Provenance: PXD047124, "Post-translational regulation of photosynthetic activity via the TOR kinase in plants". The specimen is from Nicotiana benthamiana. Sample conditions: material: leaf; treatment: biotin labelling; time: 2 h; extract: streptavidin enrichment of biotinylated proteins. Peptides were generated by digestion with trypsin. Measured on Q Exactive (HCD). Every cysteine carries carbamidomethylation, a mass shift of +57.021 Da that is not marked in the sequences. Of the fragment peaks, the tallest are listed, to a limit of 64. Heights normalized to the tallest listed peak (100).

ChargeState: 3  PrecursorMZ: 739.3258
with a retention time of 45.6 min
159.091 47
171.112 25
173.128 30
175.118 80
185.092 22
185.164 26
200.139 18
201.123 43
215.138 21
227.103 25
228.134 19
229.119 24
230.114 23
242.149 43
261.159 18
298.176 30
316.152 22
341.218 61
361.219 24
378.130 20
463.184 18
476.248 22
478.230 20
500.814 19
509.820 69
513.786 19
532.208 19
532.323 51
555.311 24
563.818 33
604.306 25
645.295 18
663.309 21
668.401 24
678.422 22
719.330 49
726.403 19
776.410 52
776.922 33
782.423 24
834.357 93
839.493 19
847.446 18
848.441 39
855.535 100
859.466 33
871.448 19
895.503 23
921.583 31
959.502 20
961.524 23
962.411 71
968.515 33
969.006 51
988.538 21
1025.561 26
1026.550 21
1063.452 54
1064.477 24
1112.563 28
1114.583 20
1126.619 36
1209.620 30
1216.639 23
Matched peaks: {"y1": 175.118, "y3": 361.219, "y4": 476.248, "y5": 604.306, "y6": 719.330, "y7": 834.357, "y8": 962.411, "y9": 1063.452, "b3": 316.152, "b4": 463.184, "b6": 663.309, "y4-NH3(2+)": 230.114, "b5-H2O": 532.208, "b6-H2O": 645.295, "internal FDD": 378.130}
Top hit: SDIM[Oxidation]SIFDDLTQDDQDSVR, very strong, 99%
Modified residues: oxidation on M4; Chemical formula: C90H142N24O39S; Calculated mass: 2214.9587 Da; Cleavages seen: 11 of 18; Order taken from the database: S1-I3, S5-I6, F7-L10, S17-V18